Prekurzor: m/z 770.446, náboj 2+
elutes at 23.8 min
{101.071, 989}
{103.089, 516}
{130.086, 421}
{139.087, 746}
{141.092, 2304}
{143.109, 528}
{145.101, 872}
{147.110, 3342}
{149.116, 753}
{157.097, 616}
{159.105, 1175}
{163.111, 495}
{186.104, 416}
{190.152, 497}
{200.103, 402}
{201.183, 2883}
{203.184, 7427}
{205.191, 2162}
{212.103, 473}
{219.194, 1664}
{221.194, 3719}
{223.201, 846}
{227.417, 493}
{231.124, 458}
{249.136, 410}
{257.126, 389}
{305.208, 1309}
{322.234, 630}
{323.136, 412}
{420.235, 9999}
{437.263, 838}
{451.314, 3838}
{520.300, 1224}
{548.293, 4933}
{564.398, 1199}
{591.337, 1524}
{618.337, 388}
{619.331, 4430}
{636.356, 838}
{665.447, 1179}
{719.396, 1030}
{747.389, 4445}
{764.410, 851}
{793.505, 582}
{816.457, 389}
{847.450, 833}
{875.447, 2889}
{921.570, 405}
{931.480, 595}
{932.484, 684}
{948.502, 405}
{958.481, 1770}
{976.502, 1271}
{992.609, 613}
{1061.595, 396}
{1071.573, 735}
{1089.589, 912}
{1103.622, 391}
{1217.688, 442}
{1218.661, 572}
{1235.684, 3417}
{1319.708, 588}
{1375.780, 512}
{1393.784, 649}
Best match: [+304.2054]-DQAQQTLK[+304.2054]
Confidence in the match: 99%
Chemical formula: C52[13C]14H114N18[15N]2O21; Share of listed intensity explained: 49%; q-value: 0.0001
Peaks accounted for: imm. Q = 101.071 | internal QA = 200.103 | b1 = 420.235 | y1 = 451.314 | a2 = 520.300 | b2 = 548.293 | y2 = 564.398 | a3 = 591.337 | b3 = 619.331 | y3 = 665.447 | a4 = 719.396 | b4 = 747.389 | y4 = 793.505 | a5 = 847.450 | b5 = 875.447 | y5 = 921.570 | a6 = 948.502 | b6-H2O = 958.481 | b6 = 976.502 | y6 = 992.609 | b7-H2O = 1071.573 | b7 = 1089.589 | y7-NH3 = 1103.622

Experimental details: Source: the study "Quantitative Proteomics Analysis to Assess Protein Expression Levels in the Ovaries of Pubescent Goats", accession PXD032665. The sample derives from Capra hircus. Experimental condition: strain: Anhui white goat; material: ovary; itraq mix: prepubertal and pubertal ovaries. Digestion enzyme: trypsin. Note that the instrument was Q Exactive HF.